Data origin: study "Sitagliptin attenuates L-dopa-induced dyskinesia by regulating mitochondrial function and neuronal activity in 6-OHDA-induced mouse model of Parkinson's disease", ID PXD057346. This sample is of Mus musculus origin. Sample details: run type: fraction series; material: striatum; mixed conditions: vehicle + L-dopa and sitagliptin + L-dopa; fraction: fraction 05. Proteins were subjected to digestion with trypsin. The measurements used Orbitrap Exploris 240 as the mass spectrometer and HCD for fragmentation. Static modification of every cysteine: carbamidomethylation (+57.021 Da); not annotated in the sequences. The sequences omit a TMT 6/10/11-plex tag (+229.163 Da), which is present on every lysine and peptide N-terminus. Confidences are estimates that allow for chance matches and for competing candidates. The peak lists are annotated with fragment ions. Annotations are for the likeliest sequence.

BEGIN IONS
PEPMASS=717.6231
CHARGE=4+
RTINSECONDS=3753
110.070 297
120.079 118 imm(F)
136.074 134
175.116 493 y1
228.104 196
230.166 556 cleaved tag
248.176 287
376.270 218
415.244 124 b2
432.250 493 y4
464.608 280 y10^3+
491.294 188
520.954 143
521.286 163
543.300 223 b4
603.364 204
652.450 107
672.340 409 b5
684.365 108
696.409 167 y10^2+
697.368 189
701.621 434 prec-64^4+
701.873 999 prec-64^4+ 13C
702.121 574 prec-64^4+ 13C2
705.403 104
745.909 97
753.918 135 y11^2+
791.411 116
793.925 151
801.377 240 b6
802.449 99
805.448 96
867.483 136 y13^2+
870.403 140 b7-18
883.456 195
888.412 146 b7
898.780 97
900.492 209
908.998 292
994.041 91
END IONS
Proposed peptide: ANAGEESVM[Oxidation]NLDKLRFADGSIR (0.90)
Mods: oxidation on M9; Elemental formula: C116[13C]8H205N33[15N]2O40S; Theoretical neutral mass: 2866.5013 Da; Precursor error: -13.2 ppm; Bond coverage: 10 of 21; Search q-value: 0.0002; Source protein: Succinate dehydrogenase [ubiquinone] flavoprotein subunit, mitochondrial (Sdha, Q8K2B3); Species: Mus musculus